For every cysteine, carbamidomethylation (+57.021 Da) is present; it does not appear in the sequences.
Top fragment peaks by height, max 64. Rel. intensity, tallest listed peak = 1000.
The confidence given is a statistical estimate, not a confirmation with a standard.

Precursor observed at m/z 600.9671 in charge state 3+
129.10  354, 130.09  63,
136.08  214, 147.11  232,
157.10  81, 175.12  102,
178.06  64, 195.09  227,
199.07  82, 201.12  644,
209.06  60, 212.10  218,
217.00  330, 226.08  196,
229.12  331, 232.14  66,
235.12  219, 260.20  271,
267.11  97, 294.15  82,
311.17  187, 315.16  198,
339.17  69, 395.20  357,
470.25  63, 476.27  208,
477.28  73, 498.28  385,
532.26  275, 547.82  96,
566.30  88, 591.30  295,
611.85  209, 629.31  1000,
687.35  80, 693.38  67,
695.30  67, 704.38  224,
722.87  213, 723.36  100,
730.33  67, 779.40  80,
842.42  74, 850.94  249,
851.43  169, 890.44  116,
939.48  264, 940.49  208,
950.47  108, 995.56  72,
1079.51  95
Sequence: ENIARPTEGEIDSQ[Deamidated]LK (prob. 0.98)
PTMs: deamidation on Q14
Precursor error: -5.9 ppm
Explained intensity: 28%
Backbone bonds with an ion: 9 of 15
Source protein: Cell division protein FtsZ (ftsZ, A0AAX1K0U4)
Protein positions: 396-411
Residues whose order the peaks leave open: E1-N2, R5-E8, G9-E10, S13-Q14
Assigned peaks: 129.10: y1-H2O+; 130.09: y1-NH3+; 147.11: y1+; 226.08: b2-H2O+; 260.20: y2+; 339.17: b3-H2O+; 476.27: y4+; 566.30: b5-H2O+; 591.30: y5+; 687.35: y12++; 704.38: y6+; 722.87: y13++; 779.40: y14++; 890.44: y8+; 950.47: b9-H2O+; 1079.51: b10-H2O+

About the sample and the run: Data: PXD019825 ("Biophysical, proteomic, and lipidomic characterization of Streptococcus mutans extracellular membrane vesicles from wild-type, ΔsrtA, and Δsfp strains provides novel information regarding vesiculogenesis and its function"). Source organism: Streptococcus mutans serotype C. Sample conditions: material: cytoplasmic membrane; medium: Terleckyj defined medium; genotype: srtA deletion. The sample was digested using trypsin. Measured on Q Exactive HF.